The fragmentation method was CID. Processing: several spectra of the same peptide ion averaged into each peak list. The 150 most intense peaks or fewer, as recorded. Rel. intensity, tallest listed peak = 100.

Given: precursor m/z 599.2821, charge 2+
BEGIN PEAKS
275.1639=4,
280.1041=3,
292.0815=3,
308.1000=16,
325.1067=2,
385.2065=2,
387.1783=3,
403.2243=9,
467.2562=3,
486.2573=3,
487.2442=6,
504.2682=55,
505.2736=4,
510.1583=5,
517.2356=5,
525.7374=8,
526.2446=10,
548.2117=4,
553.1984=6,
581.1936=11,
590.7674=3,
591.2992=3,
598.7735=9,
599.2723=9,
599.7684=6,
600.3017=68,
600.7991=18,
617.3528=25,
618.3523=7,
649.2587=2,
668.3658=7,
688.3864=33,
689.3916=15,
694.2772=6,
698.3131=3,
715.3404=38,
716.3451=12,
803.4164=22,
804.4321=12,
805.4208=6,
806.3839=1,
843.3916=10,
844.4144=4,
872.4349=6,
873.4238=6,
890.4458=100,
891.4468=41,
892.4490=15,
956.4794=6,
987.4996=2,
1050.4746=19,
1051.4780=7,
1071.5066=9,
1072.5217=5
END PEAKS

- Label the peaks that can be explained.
  275.1639 (y2 +QK), 403.2243 (y3 +Q), 504.2682 (y4 +T), 617.3528 (y5 +I), 688.3864 (y6 +A), 803.4164 (y7 +D), 890.4458 (y8 +S), 1050.4746 (y9 +C(cam)), 525.7374 (y9²⁺), 308.1000 (b2 +FC(cam)), 510.1583 (b4 +SD), 581.1936 (b5 +A), 694.2772 (b6 +I), 486.2573 (y4-H2O), 487.2442 (y4-NH3), 872.4349 (y8-H2O), 873.4238 (y8-NH3), 280.1041 (a2), 553.1984 (a5), 599.2723 (parent²⁺), 387.1783 (internal-SDAI), 505.2736 (y4 iso1), 526.2446 (y9²⁺ iso1), 599.7684 (parent²⁺ iso1), 618.3523 (y5 iso1), 689.3916 (y6 iso1), 804.4321 (y7 iso1), 891.4468 (y8 iso1), 892.4490 (y8 iso2), 1051.4780 (y9 iso1)

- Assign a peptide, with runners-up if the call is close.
  1) FC(cam)SDAITQQK (almost certain)